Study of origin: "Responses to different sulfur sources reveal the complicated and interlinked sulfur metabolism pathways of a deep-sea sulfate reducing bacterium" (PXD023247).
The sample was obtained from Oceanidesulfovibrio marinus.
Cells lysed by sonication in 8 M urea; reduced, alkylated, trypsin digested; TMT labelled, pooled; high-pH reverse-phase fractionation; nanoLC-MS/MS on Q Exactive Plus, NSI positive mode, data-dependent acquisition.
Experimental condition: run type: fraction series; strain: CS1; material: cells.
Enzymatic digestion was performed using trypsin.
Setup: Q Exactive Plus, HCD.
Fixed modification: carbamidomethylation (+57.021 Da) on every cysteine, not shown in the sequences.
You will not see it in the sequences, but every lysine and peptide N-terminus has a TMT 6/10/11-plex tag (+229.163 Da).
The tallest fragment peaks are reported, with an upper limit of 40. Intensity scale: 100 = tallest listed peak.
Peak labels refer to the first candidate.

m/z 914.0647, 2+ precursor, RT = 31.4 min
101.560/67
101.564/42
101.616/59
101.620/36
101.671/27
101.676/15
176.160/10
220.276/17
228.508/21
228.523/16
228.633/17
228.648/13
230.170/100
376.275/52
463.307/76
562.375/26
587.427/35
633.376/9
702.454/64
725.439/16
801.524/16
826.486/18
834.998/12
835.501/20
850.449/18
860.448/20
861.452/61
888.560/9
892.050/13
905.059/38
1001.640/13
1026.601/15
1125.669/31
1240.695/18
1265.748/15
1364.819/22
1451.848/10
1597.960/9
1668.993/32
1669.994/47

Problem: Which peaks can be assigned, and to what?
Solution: 376.275 y1 +K | 463.307 y2 +S | 562.375 y3 +V | 725.439 y4 +Y | 826.486 y5 +T | 1026.601 y7 +SL | 1125.669 y8 +V | 1240.695 y9 +D | 587.427 b1 +K | 702.454 b2 +D | 801.524 b3 +V | 888.560 b4 +S | 1001.640 b5 +L | 1265.748 b7 +TY | 633.376 b7++ | 1364.819 b8 +V | 1451.848 b9 +S | 905.059 prec-H2O++ | 230.170 intact tag

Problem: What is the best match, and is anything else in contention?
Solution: KDVSLTYVSK [high, 99%]

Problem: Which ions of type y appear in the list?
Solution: y1, y2, y3, y4, y5, y7, y8 and y9.

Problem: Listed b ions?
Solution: b1, b2, b3, b4, b5, b7, b8 and b9.